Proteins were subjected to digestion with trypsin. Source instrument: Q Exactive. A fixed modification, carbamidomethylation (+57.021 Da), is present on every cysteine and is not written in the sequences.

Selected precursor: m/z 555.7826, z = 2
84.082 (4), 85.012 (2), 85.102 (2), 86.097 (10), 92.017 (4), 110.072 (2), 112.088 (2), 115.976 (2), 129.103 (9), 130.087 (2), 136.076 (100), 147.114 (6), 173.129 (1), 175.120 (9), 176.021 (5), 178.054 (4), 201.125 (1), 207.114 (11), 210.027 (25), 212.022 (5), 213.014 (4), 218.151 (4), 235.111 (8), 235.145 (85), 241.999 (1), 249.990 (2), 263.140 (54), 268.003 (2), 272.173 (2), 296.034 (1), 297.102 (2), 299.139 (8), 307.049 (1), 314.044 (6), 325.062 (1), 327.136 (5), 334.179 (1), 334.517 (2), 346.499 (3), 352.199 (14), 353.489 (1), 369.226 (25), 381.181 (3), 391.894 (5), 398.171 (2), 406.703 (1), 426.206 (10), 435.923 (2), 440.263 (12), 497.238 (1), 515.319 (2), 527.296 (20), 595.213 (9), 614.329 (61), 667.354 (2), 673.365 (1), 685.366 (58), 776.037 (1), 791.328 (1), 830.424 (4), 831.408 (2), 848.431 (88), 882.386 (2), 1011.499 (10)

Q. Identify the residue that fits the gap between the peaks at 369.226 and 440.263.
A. Spacing 71.037 -> alanine (A), residue mass 71.037.

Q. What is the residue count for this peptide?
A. 10 residues long.

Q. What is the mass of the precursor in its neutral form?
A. In daltons, 1109.551, from (m/z − 1.00728) × 2.

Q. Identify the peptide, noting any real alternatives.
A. VYYASSAPPR, 99%

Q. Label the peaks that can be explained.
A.
- 136.076: Y immonium
- 848.431: y8
- 235.145: a2
- 614.329: y6
- 685.366: y7
- 263.140: b2
- 369.226: y3
- 527.296: y5
- 352.199: y3-NH3
- 440.263: y4
- 207.114: int. YA-CO
- 426.206: b3
- 1011.499: y9
- 175.120: y1
- 235.111: int. YA
- 299.139: int. YY-CO
- 327.136: int. YY
- 830.424: y8-H2O
- 667.354: y7-H2O
- 112.088: R-NH3 immonium
- 398.171: int. YYA
- 272.173: y2
- 831.408: y8-NH3
- 334.179: y7-H2O^2+
- 497.238: b4

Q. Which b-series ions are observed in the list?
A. b2, b3 and b4.